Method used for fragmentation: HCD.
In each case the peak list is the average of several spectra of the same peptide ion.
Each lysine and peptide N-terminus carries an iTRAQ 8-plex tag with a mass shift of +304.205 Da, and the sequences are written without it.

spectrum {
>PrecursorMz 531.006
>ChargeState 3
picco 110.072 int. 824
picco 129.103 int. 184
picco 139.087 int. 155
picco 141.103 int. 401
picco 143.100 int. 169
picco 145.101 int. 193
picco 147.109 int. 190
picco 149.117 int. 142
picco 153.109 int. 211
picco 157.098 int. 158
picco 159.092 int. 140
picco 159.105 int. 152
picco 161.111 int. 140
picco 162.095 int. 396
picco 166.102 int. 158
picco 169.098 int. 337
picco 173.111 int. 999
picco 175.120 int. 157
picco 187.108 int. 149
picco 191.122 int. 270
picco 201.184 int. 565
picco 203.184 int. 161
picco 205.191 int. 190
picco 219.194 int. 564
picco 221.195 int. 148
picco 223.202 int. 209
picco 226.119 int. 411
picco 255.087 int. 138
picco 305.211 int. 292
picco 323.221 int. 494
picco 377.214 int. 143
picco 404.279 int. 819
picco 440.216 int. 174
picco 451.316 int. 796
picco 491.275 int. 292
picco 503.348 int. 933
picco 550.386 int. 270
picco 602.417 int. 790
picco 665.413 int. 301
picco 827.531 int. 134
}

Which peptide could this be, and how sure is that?
VVVPAGVDVK
P(correct): 99%

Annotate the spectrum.
y1 (451.316), y2 (550.386), y3 (665.413), b1 (404.279), b2 (503.348), b3 (602.417), b6 (827.531), int(PAG) (226.119), int(PAGVD) (440.216), tag ion (305.211)

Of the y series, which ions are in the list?
y1, y2 and y3.